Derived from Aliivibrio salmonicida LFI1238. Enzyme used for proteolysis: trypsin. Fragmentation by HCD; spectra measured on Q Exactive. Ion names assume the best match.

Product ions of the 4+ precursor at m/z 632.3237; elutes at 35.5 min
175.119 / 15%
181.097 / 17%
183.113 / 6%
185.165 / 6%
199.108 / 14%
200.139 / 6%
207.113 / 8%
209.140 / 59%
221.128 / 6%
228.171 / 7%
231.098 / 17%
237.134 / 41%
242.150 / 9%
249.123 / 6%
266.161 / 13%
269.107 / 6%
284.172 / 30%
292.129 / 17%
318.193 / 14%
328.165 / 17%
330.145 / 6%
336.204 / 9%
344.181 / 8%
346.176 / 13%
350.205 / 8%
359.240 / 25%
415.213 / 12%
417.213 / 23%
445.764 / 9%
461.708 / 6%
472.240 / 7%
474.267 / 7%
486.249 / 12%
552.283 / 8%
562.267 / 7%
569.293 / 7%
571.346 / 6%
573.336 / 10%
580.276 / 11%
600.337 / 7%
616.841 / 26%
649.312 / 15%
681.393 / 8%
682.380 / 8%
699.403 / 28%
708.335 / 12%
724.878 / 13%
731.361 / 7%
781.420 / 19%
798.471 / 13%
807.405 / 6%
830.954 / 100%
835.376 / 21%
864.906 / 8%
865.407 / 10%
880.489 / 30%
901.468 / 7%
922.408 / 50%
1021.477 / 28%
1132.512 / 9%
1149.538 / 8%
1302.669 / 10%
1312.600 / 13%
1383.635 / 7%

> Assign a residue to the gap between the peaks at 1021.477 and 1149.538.
It works out to 128.061, which fits glutamine (Q) (residue mass 128.059).

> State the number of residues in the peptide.
Its length is 22 residues.

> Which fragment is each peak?
| m/z | ion |
|---|---|
| 922.408 | y8+ |
| 284.172 | y2+ |
| 699.403 | b6+ |
| 1021.477 | y9+ |
| 417.213 | internal PTFA |
| 835.376 | y7+ |
| 328.165 | internal PTF-H2O |
| 649.312 | y5+ |
| 266.161 | y2-H2O+ |
| 346.176 | internal PTF |
| 798.471 | b7+ |
| 1312.600 | y11+ |
| 708.335 | internal PTFAYQ |
| 415.213 | y3+ |
| 486.249 | y4+ |
| 580.276 | internal PTFAY |
| 865.407 | y15++ isotope |
| 1132.512 | y10-NH3+ |
| 1149.538 | y10+ |
| 864.906 | y15++ |
| 681.393 | b6-H2O+ |
| 682.380 | b6-NH3+ |
| 344.181 | internal TEL |
| 350.205 | b6++ |
| 472.240 | internal TELQ |
| 1383.635 | y12+ |
| 228.171 | b2+ |
| 571.346 | b5+ |
| 461.708 | y8++ |

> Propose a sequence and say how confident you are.
VKTELQVPTFAYQVSGEYAMHK (confident, 99%)

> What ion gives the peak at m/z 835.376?
At m/z 835.376: y7+, corresponding to the last 7 residues (GEYAMHK), charge 1+.

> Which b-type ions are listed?
b2, b5, b6 and b7.

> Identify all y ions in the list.
y2, y3, y4, y5, y7, y8, y9, y10, y11, y12 and y15.